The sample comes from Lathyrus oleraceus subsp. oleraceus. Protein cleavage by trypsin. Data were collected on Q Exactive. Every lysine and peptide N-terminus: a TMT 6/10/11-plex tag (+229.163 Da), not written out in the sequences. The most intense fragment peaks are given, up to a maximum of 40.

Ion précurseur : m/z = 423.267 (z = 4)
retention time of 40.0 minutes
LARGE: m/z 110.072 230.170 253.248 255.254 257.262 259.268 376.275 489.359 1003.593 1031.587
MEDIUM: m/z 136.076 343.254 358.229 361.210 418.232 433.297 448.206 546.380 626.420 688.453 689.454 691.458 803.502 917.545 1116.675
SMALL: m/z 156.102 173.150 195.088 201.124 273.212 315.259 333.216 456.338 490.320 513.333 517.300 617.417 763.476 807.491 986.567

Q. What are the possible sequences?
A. TKDNNLLGK
Estimated confidence: near certain, 99%

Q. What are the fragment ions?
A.
230.170,tag ion
376.275,y1
433.297,y2
546.380,y3
803.502,b3
917.545,b4
1003.593,a5
1031.587,b5

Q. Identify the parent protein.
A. 70-kilodalton heat shock protein (KIW84_035566, A0A9D5B0W0, Pisum sativum), residues 456 to 464; the same sequence is also encoded elsewhere (other genes: 5).

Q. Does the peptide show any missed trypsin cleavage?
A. missed=1; after K2.

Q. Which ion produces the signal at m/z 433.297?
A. m/z 433.297 corresponds to y2, i.e. the last 2 residues (GK), charge 1+.